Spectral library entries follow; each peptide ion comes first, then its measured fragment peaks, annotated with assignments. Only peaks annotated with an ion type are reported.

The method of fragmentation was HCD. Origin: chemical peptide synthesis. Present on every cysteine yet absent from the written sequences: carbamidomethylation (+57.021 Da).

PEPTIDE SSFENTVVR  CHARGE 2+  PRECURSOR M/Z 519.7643
• 120.08:23 <immonium F>
• 147.08:12 <a2>
• 175.07:25 <b2>
• 175.12:10 <y1>
• 207.11:3 <int. SF-CO>
• 235.11:4 <int. SF>
• 249.12:5 <int. FE-CO>
• 274.19:15 <y2>
• 277.12:16 <int. FE>
• 304.13:28 <b3-H2O>
• 322.14:8 <b3>
• 373.26:12 <y3>
• 391.16:3 <int. FEN>
• 423.19:4 <a4>
• 423.73:13 <y7-H2O²⁺>
• 424.22:11 <y7-NH3²⁺>
• 432.73:100 <y7²⁺>
• 433.17:3 <b4-H2O>
• 451.18:13 <b4>
• 467.25:6 <y8-H2O²⁺>
• 474.30:17 <y4>
• 476.25:13 <y8²⁺>
• 510.76:54 <precursor-H2O²⁺>
• 565.23:3 <b5>
• 588.35:54 <y5>
• 699.38:4 <y6-H2O>
• 700.36:6 <y6-NH3>
• 717.39:53 <y6>
• 765.34:2 <b7>
• 864.46:46 <y7>
Reliability: 0.99

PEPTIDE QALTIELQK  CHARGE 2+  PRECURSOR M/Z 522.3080
• 129.10:1 <y1-H2O>
• 147.11:4 <y1>
• 172.11:3 <a2>
• 182.09:2 <b2-H2O>
• 183.08:1 <b2-NH3>
• 187.14:1 <int. LT-CO>
• 200.10:6 <b2>
• 215.14:2 <int. LT>
• 258.14:1 <y2-NH3>
• 275.17:2 <y2>
• 295.18:1 <b3-H2O>
• 296.16:3 <b3-NH3>
• 313.19:4 <b3>
• 366.22:3 <y6²⁺>
• 388.26:3 <y3>
• 397.21:8 <b4-NH3>
• 422.76:3 <y7²⁺>
• 499.29:1 <y4-H2O>
• 510.29:2 <b5-NH3>
• 513.30:100 <precursor-H2O²⁺>
• 517.30:15 <y4>
• 630.38:13 <y5>
• 638.35:2 <b6-H2O>
• 639.33:2 <b6-NH3>
• 731.43:17 <y6>
• 844.51:11 <y7>
• 879.49:1 <b8-H2O>
• 915.55:2 <y8>
Reliability: 0.99

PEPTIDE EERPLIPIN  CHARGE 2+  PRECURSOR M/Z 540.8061
• 133.06:25 <y1>
• 183.15:13 <int. PL-CO>
• 211.14:20 <int. PL>
• 246.14:3 <y2>
• 326.17:5 <y3-NH3>
• 343.20:47 <y3>
• 369.71:3 <b6²⁺>
• 409.23:1 <b7-H2O²⁺>
• 415.19:2 <b3>
• 418.24:20 <b7²⁺>
• 607.32:2 <b5-H2O>
• 625.33:5 <b5>
• 710.42:15 <a6>
• 720.40:12 <b6-H2O>
• 738.41:100 <b6>
• 920.56:8 <a8>
• 930.54:3 <b8-H2O>
• 948.55:34 <b8>
Reliability: 0.99